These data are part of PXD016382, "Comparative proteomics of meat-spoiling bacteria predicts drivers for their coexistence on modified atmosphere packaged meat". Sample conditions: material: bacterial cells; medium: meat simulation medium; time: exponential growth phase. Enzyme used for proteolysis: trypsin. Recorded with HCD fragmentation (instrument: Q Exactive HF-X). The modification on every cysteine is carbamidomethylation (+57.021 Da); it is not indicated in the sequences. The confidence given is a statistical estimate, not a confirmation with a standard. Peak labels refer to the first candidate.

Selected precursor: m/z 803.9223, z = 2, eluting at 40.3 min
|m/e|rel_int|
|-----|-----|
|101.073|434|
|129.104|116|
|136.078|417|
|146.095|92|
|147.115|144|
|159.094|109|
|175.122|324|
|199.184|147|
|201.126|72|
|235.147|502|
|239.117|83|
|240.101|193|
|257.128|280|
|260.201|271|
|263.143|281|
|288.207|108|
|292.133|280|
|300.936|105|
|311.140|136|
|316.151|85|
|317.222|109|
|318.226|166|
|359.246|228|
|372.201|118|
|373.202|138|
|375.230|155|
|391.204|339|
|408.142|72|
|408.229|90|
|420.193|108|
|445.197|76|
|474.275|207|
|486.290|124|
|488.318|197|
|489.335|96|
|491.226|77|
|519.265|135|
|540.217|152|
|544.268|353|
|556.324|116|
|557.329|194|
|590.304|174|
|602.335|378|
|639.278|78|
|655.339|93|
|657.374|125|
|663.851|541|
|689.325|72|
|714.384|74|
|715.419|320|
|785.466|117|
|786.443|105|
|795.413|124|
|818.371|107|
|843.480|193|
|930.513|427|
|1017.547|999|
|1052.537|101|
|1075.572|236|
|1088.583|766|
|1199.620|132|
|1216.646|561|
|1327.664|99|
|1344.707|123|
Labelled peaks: 175.122: y1 +R, 288.207: y2 +I, 359.246: y3 +A, 474.275: y4 +D, 602.335: y5 +Q, 715.419: y6 +I, 843.480: y7 +Q, 930.513: y8 +S, 1017.547: y9 +S, 1088.583: y10 +A, 1216.646: y11 +Q, 1344.707: y12 +Q, 263.143: b2 +VY, 391.204: b3 +Q, 519.265: b4 +Q, 590.304: b5 +A, 1199.620: y11-NH3, 663.851: y12-H2O++, 235.147: a2, 795.413: precursor-NH3++, 257.128: int(QQ), 292.133: int(YQ), 420.193: int(YQQ), 101.073: Q immonium, 136.078: Y immonium
Possible sequences:
1. VYQQASSQIQDAIR, 0.99
Formula: C68H111N21O24
Error: +11.8 ppm
Bond coverage: 12 of 13
Precursor neutral mass: 1605.830 Da